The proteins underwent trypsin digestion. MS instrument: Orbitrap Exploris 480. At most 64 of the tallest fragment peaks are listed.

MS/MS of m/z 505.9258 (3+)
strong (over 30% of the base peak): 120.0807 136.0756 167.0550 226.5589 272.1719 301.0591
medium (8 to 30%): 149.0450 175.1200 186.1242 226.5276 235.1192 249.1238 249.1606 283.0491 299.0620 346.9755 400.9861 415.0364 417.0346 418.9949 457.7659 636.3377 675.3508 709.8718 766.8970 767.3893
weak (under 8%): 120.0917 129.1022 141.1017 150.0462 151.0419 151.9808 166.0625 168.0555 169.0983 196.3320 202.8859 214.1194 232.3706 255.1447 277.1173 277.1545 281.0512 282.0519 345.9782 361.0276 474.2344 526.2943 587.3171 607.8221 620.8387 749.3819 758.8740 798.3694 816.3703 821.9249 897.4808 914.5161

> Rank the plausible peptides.
YLPHMSSLLSDPR - 99%

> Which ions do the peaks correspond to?
y2 at 272.1719 | immonium Y at 136.0756 | y1 at 175.1200 | a2 at 249.1606 | y5 at 587.3171 | b2 at 277.1545 | y2-NH3 at 255.1447 | b7-H2O at 798.3694 | b7 at 816.3703 | y4 at 474.2344

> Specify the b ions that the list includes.
b2 and b7.